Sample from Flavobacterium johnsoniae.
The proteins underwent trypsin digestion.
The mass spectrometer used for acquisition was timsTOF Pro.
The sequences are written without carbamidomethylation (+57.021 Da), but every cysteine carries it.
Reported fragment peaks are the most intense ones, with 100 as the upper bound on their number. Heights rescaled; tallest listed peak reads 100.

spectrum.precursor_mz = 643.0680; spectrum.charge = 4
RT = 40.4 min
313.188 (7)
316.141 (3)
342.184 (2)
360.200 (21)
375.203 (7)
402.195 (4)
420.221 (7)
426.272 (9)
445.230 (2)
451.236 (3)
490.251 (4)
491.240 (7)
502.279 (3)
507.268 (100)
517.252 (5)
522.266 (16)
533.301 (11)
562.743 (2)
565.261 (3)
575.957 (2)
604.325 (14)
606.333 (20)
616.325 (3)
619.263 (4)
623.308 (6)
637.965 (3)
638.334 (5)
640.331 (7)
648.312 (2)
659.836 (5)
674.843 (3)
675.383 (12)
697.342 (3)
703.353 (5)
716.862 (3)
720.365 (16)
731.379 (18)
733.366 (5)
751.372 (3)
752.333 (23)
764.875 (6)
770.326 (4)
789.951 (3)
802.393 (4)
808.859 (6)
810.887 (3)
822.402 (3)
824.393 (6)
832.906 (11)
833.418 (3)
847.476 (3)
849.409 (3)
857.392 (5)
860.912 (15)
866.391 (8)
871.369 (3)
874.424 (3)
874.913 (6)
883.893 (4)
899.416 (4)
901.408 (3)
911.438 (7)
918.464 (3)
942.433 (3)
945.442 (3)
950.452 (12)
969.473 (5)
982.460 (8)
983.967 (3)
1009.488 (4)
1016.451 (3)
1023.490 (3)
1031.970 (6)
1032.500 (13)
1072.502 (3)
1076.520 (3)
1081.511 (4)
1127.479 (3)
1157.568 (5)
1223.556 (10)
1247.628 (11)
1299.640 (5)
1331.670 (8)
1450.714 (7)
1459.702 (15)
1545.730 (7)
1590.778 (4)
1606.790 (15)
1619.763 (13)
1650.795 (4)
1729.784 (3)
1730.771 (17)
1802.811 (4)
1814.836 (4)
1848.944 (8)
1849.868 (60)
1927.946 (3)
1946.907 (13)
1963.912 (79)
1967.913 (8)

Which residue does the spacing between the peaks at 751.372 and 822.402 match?
gap=71.030; residue=alanine (A); residue mass=71.037

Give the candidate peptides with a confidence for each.
DVVHATQAQMLHQFGGENVFQGR (prob. 0.99)

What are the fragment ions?
360.200 y3; 375.203 internal-VFQ; 451.236 b4; 507.268 y4; 522.266 b5; 606.333 y5; 623.308 b6; 703.353 y6-17; 720.365 y6; 733.366 b7-18; 751.372 b7; 822.402 b8; 849.409 y7; 860.912 b16^2; 874.424 y15^2; 901.408 y16-17^2; 945.442 y9-18; 950.452 b9; 982.460 b18^2; 1023.490 b19-17^2; 1081.511 b10; 1331.670 b12; 1459.702 b13; 1606.790 b14; 1619.763 y14; 1849.868 b17; 1946.907 y17; 1963.912 b18

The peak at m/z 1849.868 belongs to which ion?
You are looking at b17 at m/z 1849.868, which corresponds to the first 17 residues (DVVHATQAQMLHQFGGE), charge 1+.

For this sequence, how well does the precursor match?
Since the calculated m/z is 643.0646, the error works out to +5.3 ppm.

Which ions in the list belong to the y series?
y3, y4, y5, y6, y7, y14, y15 and y17.

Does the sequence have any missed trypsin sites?
Missed sites: 0.